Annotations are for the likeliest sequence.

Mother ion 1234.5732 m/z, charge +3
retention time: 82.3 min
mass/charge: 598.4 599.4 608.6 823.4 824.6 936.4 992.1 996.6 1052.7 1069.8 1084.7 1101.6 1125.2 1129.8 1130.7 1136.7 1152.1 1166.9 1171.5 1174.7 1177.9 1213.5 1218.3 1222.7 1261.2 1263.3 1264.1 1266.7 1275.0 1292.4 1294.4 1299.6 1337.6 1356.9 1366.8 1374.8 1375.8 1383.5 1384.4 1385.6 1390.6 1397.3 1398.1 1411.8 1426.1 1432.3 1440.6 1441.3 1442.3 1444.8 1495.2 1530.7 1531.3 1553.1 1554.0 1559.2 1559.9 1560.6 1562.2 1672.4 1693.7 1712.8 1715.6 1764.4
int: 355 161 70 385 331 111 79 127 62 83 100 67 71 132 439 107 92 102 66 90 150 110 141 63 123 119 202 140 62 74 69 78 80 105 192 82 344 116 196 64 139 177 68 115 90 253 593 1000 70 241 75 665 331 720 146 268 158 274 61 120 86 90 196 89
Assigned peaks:
y5 598.4
y7 +PQ 823.4
y8 +L 936.4
y21^2 1129.8
y24^2 +PP(+15.99)G 1263.3
y30^2 1530.7
y31^2 +G 1559.2
b17 1444.8
b28^2 1266.7
b30^2 +SF 1383.5
b31^2 +L 1440.6
b33^2 +PQ 1553.1
y11-H2O 1299.6
b20-H2O 1693.7
b30-H2O^2 1374.8
y5 isotope 599.4
Sequence: TGDSGPAGPP(+15.99)GPP(+15.99)GPP(+15.99)GPP(+15.99)GPPSGGYDFSFLPQPPQEK
Confidence in the match: less likely, 30%
Neutral mass: 3700.698 Da

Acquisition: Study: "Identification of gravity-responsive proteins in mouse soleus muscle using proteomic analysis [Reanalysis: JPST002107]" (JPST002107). Species: Mus musculus. Sample conditions: strain: C57BL/6J; material: soleus muscle; treatment: hypergravity. Enzyme: trypsin. For these measurements the instrument was LTQ Orbitrap Elite. Fragment masses are of low resolution, good to about 0.5 m/z.